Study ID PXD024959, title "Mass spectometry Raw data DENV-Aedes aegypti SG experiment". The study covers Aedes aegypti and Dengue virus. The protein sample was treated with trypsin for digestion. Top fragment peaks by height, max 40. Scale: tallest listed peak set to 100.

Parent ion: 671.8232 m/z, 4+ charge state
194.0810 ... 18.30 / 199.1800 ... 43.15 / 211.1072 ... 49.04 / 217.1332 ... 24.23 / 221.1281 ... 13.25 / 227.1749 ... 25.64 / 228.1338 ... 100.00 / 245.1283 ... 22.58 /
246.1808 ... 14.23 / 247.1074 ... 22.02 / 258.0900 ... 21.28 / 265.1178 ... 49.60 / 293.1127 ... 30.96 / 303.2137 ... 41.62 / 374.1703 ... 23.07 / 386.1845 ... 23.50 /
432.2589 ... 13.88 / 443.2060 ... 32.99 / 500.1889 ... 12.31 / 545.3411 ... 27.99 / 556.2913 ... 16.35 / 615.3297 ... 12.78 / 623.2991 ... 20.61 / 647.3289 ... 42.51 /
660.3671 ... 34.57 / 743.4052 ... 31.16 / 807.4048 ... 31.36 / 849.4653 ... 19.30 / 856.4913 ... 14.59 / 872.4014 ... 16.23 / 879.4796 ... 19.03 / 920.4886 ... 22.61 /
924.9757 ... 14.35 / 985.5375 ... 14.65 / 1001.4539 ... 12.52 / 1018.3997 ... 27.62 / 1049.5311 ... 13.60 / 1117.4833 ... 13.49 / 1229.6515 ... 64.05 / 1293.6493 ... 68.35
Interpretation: VQYEGDGSPC(cam)K(cam)IPFEIM(ox)DLEKR
Estimated probability: 35%
Marked peaks: b_2-NH3 211.1072 | internal PF-CO 217.1332 | b_2 228.1338 | internal PF 245.1283 | internal PC(cam) 258.0900 | internal YE-CO 265.1178 | internal YE 293.1127 | y_2 303.2137 | b_3-NH3 374.1703 | y_3 432.2589 | internal PC(cam)K(cam) 443.2060 | y_4 545.3411 | internal PC(cam)K(cam)I 556.2913 | y_10-CH4SO(2+) 615.3297 | y_10(2+) 647.3289 | y_5 660.3671 | y_6-CH4SO 743.4052 | y_6 807.4048 | y_7-CH4SO 856.4913 | y_7 920.4886 | y_14(2+) 924.9757 | y_8-CH4SO 985.5375 | y_8 1049.5311 | y_10-CH4SO 1229.6515 | y_10 1293.6493